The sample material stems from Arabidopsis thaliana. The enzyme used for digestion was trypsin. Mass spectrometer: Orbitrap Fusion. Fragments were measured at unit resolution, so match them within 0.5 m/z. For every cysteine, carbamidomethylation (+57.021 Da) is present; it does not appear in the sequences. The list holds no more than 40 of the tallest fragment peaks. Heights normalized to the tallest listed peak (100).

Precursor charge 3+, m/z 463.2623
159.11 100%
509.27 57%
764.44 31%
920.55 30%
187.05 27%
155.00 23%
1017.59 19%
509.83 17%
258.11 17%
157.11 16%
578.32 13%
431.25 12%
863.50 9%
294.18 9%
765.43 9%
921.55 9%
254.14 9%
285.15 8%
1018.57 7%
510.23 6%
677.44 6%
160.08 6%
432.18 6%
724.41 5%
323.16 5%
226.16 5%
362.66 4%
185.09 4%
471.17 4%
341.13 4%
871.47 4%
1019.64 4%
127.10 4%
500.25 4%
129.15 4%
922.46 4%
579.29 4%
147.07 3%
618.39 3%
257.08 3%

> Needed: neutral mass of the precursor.
Using (m/z − 1.00728) × 3, the mass is 1386.765 Da.

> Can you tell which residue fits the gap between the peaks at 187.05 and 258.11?
The spacing comes out at 71.06. That corresponds to alanine (A), residue mass 71.04.

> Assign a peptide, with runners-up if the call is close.
SVALPGVSVFHFK
Confidence: confident, 99%

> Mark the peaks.
- a2+, 159.11
- y9++, 509.27
- y6+, 764.44
- y8+, 920.55
- b2+, 187.05
- y9+, 1017.59
- b3+, 258.11
- y4+, 578.32
- y3+, 431.25
- y7+, 863.50
- y2+, 294.18
- y6+ isotope, 765.43
- y8+ isotope, 921.55
- b6-H2O++, 254.14
- y9+ isotope, 1018.57
- y5+, 677.44
- y9-H2O++, 500.25
- y1-H2O+, 129.15
- y4+ isotope, 579.29
- y1+, 147.07

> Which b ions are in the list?
b2 and b3.

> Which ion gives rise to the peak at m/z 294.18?
m/z: 294.18 | Ion: y2+ | Description: the last 2 residues (FK), charge 1+

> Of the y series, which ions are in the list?
y1, y2, y3, y4, y5, y6, y7, y8 and y9.

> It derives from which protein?
Inactive TPR repeat-containing thioredoxin TTL3 (TTL3, Q9SIN1), residues 601 to 613 (other genes whose proteins hold it: 2).